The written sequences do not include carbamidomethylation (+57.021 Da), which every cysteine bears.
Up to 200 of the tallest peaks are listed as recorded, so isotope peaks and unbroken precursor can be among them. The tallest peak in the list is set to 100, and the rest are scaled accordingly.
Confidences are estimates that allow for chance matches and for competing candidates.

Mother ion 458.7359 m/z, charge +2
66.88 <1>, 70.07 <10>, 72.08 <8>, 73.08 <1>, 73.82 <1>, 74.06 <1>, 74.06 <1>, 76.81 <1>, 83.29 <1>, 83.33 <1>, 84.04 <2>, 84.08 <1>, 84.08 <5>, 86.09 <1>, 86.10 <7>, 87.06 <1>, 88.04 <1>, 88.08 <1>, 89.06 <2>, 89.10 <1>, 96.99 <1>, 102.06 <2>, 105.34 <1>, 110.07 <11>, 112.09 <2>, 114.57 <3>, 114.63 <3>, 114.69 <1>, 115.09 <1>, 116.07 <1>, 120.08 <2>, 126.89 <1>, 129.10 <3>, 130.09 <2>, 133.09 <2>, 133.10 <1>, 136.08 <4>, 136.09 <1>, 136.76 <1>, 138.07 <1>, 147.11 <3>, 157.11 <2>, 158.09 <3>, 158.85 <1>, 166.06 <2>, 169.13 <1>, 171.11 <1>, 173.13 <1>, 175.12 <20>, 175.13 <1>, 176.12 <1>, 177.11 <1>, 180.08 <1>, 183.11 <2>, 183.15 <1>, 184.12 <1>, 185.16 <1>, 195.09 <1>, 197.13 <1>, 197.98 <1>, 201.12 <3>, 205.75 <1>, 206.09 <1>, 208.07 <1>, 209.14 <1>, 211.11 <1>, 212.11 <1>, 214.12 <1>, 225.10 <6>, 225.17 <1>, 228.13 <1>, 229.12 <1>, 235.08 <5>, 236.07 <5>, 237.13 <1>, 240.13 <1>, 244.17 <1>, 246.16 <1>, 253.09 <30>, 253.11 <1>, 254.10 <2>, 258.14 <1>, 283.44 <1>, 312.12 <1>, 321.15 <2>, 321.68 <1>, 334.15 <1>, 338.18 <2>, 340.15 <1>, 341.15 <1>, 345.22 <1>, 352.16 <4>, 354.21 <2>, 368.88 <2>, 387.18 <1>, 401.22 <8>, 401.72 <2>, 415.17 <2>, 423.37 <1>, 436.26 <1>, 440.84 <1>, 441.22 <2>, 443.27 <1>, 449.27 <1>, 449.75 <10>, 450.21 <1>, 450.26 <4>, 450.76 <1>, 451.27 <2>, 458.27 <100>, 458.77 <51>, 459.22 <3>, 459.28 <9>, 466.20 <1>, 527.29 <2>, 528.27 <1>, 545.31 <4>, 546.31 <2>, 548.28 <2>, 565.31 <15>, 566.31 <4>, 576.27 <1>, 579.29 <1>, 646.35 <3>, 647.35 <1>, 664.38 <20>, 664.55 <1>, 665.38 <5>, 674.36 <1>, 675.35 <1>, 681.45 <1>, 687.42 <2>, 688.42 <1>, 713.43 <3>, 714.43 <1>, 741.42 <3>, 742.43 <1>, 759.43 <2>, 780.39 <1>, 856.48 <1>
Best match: N(deam)HVNLYR 0.99
Modified residues: deamidation on N1; Molecular formula: C40H61N13O12; Calculated mass: 915.4563 Da; Mass error: +1.1 ppm; Share of listed intensity explained: 38%; Bonds covered: 6 of 6; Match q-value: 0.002; Measured neutral mass: 915.457 Da; Residues whose order the peaks leave open: none
Peaks accounted for:
72.08	imm. V
73.08	imm. V isotope
86.10	imm. L/I
87.06	imm. N
88.04	a1
110.07	imm. H
112.09	imm. R-NH3
136.08	imm. Y
157.11	y1-H2O
158.09	y1-NH3
175.12	y1
176.12	y1 isotope
209.14	HV-CO internal
214.12	VN internal
225.10	a2
228.13	NL internal
235.08	b2-H2O
236.07	b2-NH3
237.13	HV internal
253.09	b2
254.10	b2 isotope
321.15	y2-NH3
334.15	b3-H2O
338.18	y2
352.16	b3
401.22	y6++
401.72	y6++ isotope
466.20	b4
548.28	y4-NH3
565.31	y4
566.31	y4 isotope
579.29	b5
664.38	y5
665.38	y5 isotope

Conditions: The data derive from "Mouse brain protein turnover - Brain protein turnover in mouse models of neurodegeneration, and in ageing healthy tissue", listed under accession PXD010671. The sample is from Mus musculus. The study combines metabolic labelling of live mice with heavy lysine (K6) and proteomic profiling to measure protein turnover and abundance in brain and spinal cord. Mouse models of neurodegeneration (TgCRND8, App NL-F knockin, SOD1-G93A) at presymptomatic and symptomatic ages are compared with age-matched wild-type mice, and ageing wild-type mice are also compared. Sample conditions: medium: heavy lysine (13C6-lysine) diet. Protein digestion was performed with trypsin. Fragmentation: HCD; instrument: Q Exactive.